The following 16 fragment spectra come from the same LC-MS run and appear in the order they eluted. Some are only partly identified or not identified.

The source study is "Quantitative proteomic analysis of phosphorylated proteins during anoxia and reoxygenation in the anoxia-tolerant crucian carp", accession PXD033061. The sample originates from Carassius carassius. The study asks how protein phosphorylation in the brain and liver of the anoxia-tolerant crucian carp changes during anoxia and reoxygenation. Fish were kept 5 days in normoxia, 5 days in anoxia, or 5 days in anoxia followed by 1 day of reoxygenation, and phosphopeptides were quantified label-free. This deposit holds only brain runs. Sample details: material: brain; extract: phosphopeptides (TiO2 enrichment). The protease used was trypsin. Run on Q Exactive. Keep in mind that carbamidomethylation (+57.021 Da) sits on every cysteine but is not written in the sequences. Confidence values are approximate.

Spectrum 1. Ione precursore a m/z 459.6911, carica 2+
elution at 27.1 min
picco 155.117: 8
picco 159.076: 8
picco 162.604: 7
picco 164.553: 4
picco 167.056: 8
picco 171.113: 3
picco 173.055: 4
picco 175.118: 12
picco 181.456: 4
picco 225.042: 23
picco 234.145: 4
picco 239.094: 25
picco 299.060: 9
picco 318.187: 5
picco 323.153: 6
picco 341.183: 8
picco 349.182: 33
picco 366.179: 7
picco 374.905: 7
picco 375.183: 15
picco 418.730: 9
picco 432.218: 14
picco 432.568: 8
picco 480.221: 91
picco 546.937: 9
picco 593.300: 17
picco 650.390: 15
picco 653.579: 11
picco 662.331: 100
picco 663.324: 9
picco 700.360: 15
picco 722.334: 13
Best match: ASS[+79.9663]LMSSR [98%]
Precursor mass error: -0.1 ppm; Residues the ladder does not order: A1-S2
Fragment matches: y1 = 175.118; y3 = 349.182; y4 = 480.221; y5 = 593.300; b2 = 159.076; y6-H3PO4 = 662.331; y7-H3PO4^2 = 375.183; b4-H3PO4 = 341.183

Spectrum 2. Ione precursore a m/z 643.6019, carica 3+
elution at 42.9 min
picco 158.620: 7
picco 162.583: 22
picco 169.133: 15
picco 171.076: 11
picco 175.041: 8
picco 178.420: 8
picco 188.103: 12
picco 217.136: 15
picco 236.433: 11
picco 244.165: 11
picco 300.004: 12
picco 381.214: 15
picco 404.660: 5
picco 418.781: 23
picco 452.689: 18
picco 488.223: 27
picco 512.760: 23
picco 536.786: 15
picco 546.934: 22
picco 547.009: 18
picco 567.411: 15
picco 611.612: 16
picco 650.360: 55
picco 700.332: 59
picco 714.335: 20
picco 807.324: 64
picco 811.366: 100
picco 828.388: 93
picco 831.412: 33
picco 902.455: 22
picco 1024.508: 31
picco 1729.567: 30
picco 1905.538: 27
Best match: DGS[+79.9663]YHHQPVQGFDYAK [90%]
Precursor mass error: -2.7 ppm; Residues the ladder does not order: D1-Q7, P8-V9, G11-D13, Y14-K16
Fragment matches: y3 = 381.214; y6 = 700.332; y7 = 828.388; y9 = 1024.508; y9^2 = 512.760; y7-NH3 = 811.366; b7-H3PO4 = 807.324; b8-H3PO4^2 = 452.689

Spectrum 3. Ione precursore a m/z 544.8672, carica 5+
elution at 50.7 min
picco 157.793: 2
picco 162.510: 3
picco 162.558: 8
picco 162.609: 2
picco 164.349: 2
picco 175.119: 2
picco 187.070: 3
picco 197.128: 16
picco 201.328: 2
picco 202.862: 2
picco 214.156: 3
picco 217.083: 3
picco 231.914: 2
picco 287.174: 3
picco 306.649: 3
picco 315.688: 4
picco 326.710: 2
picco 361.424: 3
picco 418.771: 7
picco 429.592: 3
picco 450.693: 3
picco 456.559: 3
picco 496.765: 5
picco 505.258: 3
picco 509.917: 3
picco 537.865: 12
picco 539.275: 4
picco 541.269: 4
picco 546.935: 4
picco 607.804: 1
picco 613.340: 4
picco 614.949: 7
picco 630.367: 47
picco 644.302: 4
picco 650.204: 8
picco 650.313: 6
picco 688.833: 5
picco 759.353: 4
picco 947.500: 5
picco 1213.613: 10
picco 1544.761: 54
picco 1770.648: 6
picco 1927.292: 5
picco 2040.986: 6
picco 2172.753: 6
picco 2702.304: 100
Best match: QLADGTFKEDAPAYHSEMVGNVRGK [90%]
Precursor mass error: -1.0 ppm; Residues the ladder does not order: Q1-D10, P12-A13, H15-V19, N21-K25
Fragment matches: y5^2 = 287.174; y6 = 630.367; y6^2 = 315.688; y11 = 1213.613; y12^2 = 688.833; y14 = 1544.761; y15^3 = 539.275; y6-NH3 = 613.340; a2 = 214.156; precursor-H2O^5 = 541.269

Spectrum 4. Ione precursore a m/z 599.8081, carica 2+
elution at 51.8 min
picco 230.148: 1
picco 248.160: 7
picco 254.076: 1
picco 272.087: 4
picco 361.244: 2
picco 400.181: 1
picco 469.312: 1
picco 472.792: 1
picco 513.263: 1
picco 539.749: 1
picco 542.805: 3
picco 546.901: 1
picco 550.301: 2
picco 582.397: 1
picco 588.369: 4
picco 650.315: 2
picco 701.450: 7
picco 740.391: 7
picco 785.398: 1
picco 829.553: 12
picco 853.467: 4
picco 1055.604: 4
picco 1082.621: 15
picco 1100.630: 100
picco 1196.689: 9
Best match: S[+79.9663]SDKLNLLTK [60%]; or SS[+79.9663]DKLNLLTK [35%]
The site of the modification is ambiguous.
Fragment matches for the first candidate: y2 = 248.160; y3 = 361.244; y5 = 588.369; y6 = 701.450; y7 = 829.553; y8^2 = 472.792; y2-H2O = 230.148; b3-H3PO4 = 272.087; b4-H3PO4 = 400.181; b5-H3PO4 = 513.263; b7-H3PO4 = 740.391; b8-H3PO4 = 853.467; internal KLNL = 469.312

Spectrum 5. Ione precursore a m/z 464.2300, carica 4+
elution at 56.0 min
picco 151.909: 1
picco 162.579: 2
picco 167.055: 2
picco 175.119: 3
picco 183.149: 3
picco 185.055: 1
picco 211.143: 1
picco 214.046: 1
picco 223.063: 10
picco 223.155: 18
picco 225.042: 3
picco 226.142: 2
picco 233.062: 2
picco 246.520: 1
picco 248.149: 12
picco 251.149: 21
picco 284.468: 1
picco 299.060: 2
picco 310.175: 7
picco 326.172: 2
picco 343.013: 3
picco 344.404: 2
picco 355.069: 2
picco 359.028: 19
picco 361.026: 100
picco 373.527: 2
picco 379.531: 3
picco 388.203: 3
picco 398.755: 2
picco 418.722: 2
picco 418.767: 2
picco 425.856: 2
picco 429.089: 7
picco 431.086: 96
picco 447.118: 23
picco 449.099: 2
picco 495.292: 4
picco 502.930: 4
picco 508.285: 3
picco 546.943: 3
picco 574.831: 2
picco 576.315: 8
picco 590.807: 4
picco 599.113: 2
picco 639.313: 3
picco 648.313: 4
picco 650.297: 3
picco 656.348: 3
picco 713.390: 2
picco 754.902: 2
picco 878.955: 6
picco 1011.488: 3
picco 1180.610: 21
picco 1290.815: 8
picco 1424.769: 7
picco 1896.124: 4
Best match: HLPIDLRTS[+79.9663]MDGKYK [55%]; or HLPIDLRT[+79.9663]SMDGKYK [30%]
The site of the modification is ambiguous.
Fragment matches for the first candidate: y2 = 310.175; y4 = 495.292; y4^2 = 248.149; b2 = 251.149; b5 = 576.315; y10-H3PO4 = 1180.610; y10-H3PO4^2 = 590.807; b9-H3PO4^2 = 508.285; a2 = 223.155; internal PID = 326.172

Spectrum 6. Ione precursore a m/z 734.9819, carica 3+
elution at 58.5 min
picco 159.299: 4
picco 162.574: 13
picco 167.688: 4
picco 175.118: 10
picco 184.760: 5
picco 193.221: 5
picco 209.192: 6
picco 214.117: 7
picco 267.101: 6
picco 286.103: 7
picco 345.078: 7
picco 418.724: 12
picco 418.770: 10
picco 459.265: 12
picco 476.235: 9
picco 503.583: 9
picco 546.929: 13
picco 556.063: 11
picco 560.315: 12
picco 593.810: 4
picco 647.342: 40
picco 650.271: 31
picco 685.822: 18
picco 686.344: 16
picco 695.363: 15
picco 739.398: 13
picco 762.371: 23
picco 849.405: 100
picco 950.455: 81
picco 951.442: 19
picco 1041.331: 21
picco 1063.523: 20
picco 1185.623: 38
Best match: NS[+79.9663]SQHEDYVLTSDSTGNIR [45%]; or NSS[+79.9663]QHEDYVLTSDSTGNIR [35%]; or NSSQHEDY[+79.9663]VLTSDSTGNIR [15%]
The site of the modification is ambiguous.
Fragment matches for the first candidate: y1 = 175.118; y4 = 459.265; y5 = 560.315; y6 = 647.342; y7 = 762.371; y8 = 849.405; y9 = 950.455; y10 = 1063.523; b8 = 1041.331

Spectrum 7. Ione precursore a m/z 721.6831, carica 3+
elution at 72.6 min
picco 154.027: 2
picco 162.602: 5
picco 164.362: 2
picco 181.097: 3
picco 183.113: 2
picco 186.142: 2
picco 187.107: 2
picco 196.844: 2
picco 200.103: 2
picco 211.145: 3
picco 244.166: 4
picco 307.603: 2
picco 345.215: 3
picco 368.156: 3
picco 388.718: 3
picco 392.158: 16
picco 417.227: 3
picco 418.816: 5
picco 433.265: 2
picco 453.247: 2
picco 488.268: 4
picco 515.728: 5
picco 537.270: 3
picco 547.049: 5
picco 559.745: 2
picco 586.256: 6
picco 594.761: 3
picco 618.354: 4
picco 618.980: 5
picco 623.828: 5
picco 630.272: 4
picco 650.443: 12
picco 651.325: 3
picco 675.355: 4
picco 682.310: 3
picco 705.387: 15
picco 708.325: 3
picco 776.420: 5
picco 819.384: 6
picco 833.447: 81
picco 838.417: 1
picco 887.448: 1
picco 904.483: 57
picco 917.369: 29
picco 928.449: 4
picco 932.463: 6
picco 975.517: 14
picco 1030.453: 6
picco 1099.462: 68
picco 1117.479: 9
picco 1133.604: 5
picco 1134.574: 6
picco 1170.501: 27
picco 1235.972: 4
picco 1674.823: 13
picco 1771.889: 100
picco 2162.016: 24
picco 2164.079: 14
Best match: EIT[+79.9663]VRS[+79.9663]ALASAHQGQPLPK [90%]
Precursor mass error: -0.5 ppm; Residues the ladder does not order: E1-A7, A9-S10, H12-L17, P18-K19
Fragment matches: y2 = 244.166; y8 = 904.483; y9^2 = 488.268; y11 = 1133.604; b7 = 917.369; b8 = 1030.453; b8^2 = 515.728; b10^2 = 594.761; b11^2 = 630.272; b7-H3PO4 = 819.384; b8-H3PO4 = 932.463; b10-H2O = 1170.501

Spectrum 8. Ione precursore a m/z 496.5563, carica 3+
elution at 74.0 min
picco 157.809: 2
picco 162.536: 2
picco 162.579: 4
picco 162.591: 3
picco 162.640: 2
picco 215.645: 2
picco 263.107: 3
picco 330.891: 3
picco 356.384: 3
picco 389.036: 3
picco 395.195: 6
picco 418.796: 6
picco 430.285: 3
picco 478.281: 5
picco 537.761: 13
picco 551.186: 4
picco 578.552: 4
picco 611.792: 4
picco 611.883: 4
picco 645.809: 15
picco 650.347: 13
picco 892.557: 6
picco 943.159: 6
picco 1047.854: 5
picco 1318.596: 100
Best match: VS[+79.9663]FGLDEDDRVR [90%]
Precursor mass error: +1.2 ppm; Residues the ladder does not order: V1-F3, G4-D6, E7-D9, R10-R12
Fragment matches: y3 = 430.285; y3^2 = 215.645; y6^2 = 395.195; y9^2 = 537.761; y11-H3PO4^2 = 645.809

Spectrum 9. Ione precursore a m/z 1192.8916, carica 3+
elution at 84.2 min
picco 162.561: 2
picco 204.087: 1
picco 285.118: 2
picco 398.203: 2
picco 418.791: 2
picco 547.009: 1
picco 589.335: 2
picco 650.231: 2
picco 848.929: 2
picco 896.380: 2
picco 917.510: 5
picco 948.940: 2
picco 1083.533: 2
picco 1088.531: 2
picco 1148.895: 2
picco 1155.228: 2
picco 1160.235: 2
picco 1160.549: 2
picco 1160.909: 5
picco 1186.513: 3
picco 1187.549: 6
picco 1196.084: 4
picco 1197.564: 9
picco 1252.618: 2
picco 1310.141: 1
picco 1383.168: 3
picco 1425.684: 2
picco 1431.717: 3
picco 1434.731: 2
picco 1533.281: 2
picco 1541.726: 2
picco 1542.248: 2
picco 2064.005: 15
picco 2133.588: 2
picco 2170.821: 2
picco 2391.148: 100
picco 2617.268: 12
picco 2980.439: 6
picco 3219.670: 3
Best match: S[+79.9663]QSLTNTFNIPETPAAQHQSPSQDEAKAETIR [35%]; or SQS[+79.9663]LTNTFNIPETPAAQHQSPSQDEAKAETIR [35%]; or SQSLT[+79.9663]NTFNIPETPAAQHQSPSQDEAKAETIR [10%]; or SQSLTNT[+79.9663]FNIPETPAAQHQSPSQDEAKAETIR [5%]
The site of the modification is ambiguous.
Fragment matches for the first candidate: y5 = 589.335; y8 = 917.510; y13 = 1431.717; y15^2 = 848.929; y19 = 2064.005; y22 = 2391.148; y22^2 = 1196.084; y23^2 = 1252.618; y25^2 = 1383.168; y27 = 2980.439; b10 = 1186.513; y14-H2O = 1541.726; y22-NH3^2 = 1187.549; b3-H3PO4 = 285.118; b4-H3PO4 = 398.203; b10-H3PO4 = 1088.531; precursor-H3PO4^3 = 1160.235

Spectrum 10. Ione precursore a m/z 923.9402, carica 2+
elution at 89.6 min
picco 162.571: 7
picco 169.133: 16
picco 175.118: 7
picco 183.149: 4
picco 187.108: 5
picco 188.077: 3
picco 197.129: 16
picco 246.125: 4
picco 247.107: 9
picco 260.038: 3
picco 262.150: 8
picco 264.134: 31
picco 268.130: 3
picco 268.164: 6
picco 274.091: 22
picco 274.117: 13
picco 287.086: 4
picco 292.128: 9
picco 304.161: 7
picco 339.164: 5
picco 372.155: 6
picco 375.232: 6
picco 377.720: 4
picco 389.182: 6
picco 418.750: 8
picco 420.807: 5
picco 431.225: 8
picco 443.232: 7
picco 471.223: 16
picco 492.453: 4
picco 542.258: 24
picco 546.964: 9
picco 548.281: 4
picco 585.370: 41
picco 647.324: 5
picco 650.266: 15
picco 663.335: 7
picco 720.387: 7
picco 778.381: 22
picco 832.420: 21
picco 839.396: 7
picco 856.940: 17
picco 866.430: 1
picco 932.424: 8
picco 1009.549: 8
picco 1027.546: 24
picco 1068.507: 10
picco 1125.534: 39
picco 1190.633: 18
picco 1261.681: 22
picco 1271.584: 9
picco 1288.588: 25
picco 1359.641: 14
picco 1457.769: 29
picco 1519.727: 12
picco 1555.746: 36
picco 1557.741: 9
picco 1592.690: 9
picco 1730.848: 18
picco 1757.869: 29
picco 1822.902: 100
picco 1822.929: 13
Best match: QYPVAYGTQSS[+79.9663]PILSR [85%]; or QYPVAYGTQS[+79.9663]SPILSR [15%]
The site of the modification is ambiguous.
Precursor mass error: -0.2 ppm; Residues the ladder does not order: Q1-Y2, T8-Q9, S10-S11, P12-I13
Fragment matches for the first candidate: y1 = 175.118; y2 = 262.150; y3 = 375.232; y5 = 585.370; y7 = 839.396; y9 = 1068.507; y10 = 1125.534; y11 = 1288.588; y12 = 1359.641; y14 = 1555.746; y14^2 = 778.381; b2 = 292.128; b3 = 389.182; y10-H3PO4 = 1027.546; y14-H3PO4 = 1457.769; b2-H2O = 274.117; b3-NH3 = 372.155; b4-NH3 = 471.223; b5-NH3 = 542.258; a2 = 264.134; internal PV-CO = 169.133; internal PV = 197.129; internal PVA = 268.164; internal YPVA = 431.225

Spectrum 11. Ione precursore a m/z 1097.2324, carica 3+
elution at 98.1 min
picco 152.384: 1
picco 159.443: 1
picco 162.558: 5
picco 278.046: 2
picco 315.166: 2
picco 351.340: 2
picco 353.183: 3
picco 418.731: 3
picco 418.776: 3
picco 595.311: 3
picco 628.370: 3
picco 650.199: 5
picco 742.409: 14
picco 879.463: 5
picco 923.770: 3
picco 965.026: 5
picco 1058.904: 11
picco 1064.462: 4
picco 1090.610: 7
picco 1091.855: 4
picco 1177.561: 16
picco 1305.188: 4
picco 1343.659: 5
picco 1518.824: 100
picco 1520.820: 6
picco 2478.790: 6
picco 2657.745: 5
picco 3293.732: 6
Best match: NSIVTS[+79.9663]PKGNVPSPALEPQTTVIHNPVDGIK [50%]; or NSIVT[+79.9663]SPKGNVPSPALEPQTTVIHNPVDGIK [10%]
The site of the modification is ambiguous.
Fragment matches for the first candidate: y6 = 628.370; y7 = 742.409; y8 = 879.463; y14 = 1518.824; y18^2 = 965.026; b3 = 315.166; b11 = 1177.561; internal PSPA = 353.183; internal PSPALE = 595.311

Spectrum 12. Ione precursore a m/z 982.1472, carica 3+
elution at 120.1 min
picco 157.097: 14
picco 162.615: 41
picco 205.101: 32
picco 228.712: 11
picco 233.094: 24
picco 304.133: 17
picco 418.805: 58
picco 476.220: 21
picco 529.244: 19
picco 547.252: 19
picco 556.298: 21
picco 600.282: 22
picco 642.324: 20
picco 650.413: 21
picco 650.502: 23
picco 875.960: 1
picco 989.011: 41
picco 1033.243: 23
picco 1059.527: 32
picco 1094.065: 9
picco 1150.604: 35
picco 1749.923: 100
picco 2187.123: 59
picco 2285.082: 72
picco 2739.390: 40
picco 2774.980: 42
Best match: TMATAALAAS[+79.9663]PEPVSNLQGPFLVHGEQK [90%]
Precursor mass error: -0.1 ppm; Residues the ladder does not order: T1-M2, T4-A5, A8-E12, P13-Q18, G19-K28
Fragment matches: y10^2 = 556.298; y16 = 1749.923; y21 = 2285.082; b2 = 233.094; b3 = 304.133; b5 = 476.220; b6 = 547.252; y21-H3PO4 = 2187.123; y21-H3PO4^2 = 1094.065; y22-H3PO4^2 = 1150.604; b6-H2O = 529.244; b7-H2O = 642.324; a2 = 205.101

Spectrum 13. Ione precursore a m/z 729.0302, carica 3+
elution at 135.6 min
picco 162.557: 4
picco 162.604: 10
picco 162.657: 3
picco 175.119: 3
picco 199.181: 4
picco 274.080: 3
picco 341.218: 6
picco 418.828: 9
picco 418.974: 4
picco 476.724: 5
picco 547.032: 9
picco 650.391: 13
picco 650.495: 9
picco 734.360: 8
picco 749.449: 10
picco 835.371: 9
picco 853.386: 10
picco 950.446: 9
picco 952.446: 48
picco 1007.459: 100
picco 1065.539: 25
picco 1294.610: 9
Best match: RSS[+79.9663]LESLVLIGSEETLSER [40%]; or RS[+79.9663]SLESLVLIGSEETLSER [40%]; or RSSLES[+79.9663]LVLIGSEETLSER [15%]
The site of the modification is ambiguous.
Fragment matches for the first candidate: y1 = 175.119; y6 = 734.360; y8 = 950.446; y9 = 1007.459; b7 = 853.386; b8 = 952.446; b8^2 = 476.724; b9 = 1065.539; b7-H2O = 835.371

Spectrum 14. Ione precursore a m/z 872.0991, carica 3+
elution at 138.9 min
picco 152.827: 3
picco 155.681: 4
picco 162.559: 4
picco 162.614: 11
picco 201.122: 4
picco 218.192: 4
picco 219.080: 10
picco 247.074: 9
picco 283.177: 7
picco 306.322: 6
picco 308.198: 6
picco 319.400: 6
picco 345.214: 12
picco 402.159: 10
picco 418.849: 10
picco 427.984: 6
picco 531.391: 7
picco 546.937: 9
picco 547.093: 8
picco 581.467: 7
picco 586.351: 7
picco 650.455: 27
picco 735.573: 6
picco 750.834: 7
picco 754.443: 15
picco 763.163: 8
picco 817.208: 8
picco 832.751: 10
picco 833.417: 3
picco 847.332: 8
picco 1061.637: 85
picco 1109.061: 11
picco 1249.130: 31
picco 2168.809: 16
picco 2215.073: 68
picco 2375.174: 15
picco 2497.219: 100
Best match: DMATS[+79.9663]TEELRLPEPPLPAIQPTK [25%]; or DMAT[+79.9663]STEELRLPEPPLPAIQPTK [25%]; or DMATST[+79.9663]EELRLPEPPLPAIQPTK [10%]
The site of the modification is ambiguous.
Fragment matches for the first candidate: y3 = 345.214; y5 = 586.351; y7 = 754.443; y10 = 1061.637; b2 = 247.074; a2 = 219.080; internal PPL = 308.198

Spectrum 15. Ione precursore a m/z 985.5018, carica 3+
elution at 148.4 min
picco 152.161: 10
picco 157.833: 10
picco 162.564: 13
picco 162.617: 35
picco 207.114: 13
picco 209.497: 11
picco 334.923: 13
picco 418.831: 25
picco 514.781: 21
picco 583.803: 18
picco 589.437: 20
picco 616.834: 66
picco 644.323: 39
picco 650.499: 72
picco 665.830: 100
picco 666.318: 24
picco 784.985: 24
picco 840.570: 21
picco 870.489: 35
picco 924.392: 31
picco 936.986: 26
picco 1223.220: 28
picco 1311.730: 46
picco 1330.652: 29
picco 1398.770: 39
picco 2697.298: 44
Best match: RETEALLQSIGISPEPPLVPTPMS[+79.9663]PSK [40%]; or RETEALLQSIGISPEPPLVPTPMSPS[+79.9663]K [10%]; or RETEALLQSIGISPEPPLVPT[+79.9663]PMSPSK [10%]
The site of the modification is ambiguous.
Fragment matches for the first candidate: y8 = 924.392; y12 = 1330.652; y12^2 = 665.830; b12 = 1311.730; b13 = 1398.770

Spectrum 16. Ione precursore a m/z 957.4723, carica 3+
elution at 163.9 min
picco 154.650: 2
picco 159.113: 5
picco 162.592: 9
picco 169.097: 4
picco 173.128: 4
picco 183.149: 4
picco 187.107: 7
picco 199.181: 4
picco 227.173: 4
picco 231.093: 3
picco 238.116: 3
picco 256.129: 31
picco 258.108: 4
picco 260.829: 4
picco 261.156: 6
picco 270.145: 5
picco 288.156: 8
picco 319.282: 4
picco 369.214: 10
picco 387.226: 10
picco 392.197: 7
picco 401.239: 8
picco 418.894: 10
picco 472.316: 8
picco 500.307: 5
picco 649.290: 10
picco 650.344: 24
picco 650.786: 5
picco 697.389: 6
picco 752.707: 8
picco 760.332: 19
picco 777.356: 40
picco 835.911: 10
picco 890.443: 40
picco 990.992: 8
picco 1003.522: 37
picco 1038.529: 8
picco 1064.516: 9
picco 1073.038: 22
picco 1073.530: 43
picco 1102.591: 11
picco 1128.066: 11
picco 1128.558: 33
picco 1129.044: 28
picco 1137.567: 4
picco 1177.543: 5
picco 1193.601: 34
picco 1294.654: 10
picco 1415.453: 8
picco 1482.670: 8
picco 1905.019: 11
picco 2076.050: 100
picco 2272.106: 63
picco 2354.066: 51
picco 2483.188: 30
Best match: VSSLLQS[+79.9663]PSFREELDVLIQEQMNK [99%]
Precursor mass error: +0.6 ppm; Residues the ladder does not order: V1-S2, S3-L4, Q6-S7, P8-D15, E20-Q21, N23-K24
Fragment matches: y2 = 261.156; y3 = 392.197; y5 = 649.290; y6 = 777.356; y7 = 890.443; y8 = 1003.522; y9 = 1102.591; y17 = 2076.050; y17^2 = 1038.529; b2 = 187.107; b4 = 387.226; b5 = 500.307; b17^2 = 990.992; y6-NH3 = 760.332; y18-H3PO4^2 = 1073.038; y19-NH3 = 2354.066; y19-NH3^2 = 1177.543; y20-H3PO4^2 = 1193.601; b2-H2O = 169.097; b3-H2O = 256.129; b4-H2O = 369.214; b7-H3PO4 = 697.389; b15-H3PO4^2 = 835.911; a2 = 159.113; a5 = 472.316; internal QE = 258.108; internal SSL-H2O = 270.145; internal SSL = 288.156; internal SSLL = 401.239